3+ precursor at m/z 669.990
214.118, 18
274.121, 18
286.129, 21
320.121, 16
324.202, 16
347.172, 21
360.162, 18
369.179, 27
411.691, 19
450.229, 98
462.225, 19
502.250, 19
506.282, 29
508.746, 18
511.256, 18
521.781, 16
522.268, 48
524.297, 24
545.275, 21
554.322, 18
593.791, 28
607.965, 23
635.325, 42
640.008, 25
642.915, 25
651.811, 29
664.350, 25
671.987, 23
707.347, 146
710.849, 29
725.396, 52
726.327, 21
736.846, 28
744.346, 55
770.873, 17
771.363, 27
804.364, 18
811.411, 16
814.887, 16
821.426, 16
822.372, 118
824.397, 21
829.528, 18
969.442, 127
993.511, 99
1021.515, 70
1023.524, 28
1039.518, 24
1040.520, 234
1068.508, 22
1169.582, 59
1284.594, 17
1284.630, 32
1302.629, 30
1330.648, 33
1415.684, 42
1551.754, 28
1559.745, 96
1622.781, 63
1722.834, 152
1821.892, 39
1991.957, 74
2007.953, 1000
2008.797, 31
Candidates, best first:
  EGVTAMHK[+86.0368]VFDWASTSR (confidence 0.90)
PTMs: hydroxyisobutyrylation on K8 | Elemental formula: C88H134N24O28S | Monoisotopic mass: 2006.9520 Da | Matched intensity: 58% | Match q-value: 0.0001 | Neutral mass: 2006.948 Da
Peaks accounted for:
y4	450.229
y6	707.347
y7	822.372
y7²⁺	411.691
y8	969.442
y9	1068.508
y14	1722.834
y15	1821.892
y15³⁺	607.965
b7	726.327
b9	1039.518
b10²⁺	593.791
b12²⁺	744.346
y7-H2O	804.364
b4-H2O	369.179
b8-NH3²⁺	462.225
b9-H2O	1021.515
b9-H2O²⁺	511.256
b11-NH3	1284.594
b13-H2O²⁺	770.873
b13-NH3²⁺	771.363
precursor	2007.953

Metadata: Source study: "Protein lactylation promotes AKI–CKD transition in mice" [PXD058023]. Species: Mus musculus. The enzyme used for digestion was trypsin. Data were collected on timsTOF Pro. The software merged each recognised isotope cluster into one peak at charge 1.